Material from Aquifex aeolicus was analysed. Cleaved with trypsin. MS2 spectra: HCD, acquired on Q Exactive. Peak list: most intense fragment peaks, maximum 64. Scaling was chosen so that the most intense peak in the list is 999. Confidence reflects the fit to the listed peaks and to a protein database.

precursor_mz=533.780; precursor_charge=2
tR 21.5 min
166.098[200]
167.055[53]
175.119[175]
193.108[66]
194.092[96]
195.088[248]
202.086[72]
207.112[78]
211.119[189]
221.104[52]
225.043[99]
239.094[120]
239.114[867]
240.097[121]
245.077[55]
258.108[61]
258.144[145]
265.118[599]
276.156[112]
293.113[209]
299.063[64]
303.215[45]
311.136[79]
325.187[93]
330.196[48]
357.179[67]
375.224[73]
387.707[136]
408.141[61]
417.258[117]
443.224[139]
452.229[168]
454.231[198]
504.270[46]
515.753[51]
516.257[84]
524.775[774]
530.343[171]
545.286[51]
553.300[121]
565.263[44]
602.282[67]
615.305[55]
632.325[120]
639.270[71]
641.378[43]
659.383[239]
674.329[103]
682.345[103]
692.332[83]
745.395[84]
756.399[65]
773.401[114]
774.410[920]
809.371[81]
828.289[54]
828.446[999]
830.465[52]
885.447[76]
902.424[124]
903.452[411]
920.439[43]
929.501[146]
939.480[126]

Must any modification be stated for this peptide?
The answer is no.

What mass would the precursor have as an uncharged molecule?
Subtract 1.00728 from the m/z and multiply the result by 2: 1065.545 Da.

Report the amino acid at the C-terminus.
Residue: lysine (K).

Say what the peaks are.
276.156: y2+
375.224: y3+
504.270: y4+
632.325: y5+
828.446: y7+
929.501: y8+
239.114: b2+
692.332: b6+
920.439: b8+
258.144: y2-H2O+
615.305: y5-NH3+
221.104: b2-H2O+
545.286: b5-H2O+
674.329: b6-H2O+
773.401: b7-H2O+
211.119: a2+
524.775: precursor-H2O++
325.187: internal PVQ
357.179: internal VQE
454.231: internal PVQE
553.300: internal PVQEV
682.345: internal PVQEVE

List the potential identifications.
  HTPVQEVEK 99%
Another precursor seems to contribute: YEDEINKR/2 at m/z 533.76, with y1+ 175.119, b2+ 293.113, y2+ 303.215, b3+ 408.141, y3+ 417.258, y4+ 530.343, y5+ 659.383, y6+ 774.410, y7+ 903.452